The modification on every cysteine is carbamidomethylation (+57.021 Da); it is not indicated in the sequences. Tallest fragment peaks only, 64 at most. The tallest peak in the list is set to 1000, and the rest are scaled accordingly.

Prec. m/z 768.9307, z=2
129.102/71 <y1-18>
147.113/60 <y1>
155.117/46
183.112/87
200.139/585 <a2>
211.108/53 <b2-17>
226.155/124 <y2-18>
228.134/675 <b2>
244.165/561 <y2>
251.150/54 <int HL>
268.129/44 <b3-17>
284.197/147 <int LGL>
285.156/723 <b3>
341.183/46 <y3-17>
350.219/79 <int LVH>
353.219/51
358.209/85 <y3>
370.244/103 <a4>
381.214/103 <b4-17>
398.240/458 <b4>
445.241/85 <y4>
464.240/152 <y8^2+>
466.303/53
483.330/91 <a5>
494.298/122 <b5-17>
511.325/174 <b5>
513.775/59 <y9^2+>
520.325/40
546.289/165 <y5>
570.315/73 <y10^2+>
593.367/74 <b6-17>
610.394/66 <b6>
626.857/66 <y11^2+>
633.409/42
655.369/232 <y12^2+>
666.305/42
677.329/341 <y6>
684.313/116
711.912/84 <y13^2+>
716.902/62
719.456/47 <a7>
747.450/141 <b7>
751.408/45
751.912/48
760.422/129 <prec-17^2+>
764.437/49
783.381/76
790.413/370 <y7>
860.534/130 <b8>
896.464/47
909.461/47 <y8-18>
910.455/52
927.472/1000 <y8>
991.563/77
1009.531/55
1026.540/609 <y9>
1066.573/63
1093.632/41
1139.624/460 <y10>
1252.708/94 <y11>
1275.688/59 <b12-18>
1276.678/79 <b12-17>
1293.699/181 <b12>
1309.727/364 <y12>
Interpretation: NLGLLVHLMTSNPK
Estimated confidence: 99%
Mods: none | Formula: C68H117N19O19S | Mass error: -1.6 ppm | Share of listed intensity explained: 90% | Cleavages seen: 13 of 13 | Protein's organism: Homo sapiens | Precursor neutral mass: 1535.847 Da | Order not fixed by the main ion series: none

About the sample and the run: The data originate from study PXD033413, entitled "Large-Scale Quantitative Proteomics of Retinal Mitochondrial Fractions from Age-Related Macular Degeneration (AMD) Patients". Species of origin: Homo sapiens. Experimental condition: material: retinal pigment epithelium, organelle-enriched fraction; clinical group: early AMD (Minnesota Grading System stage 2). The digest was prepared with trypsin. Acquired on Orbitrap Fusion Lumos.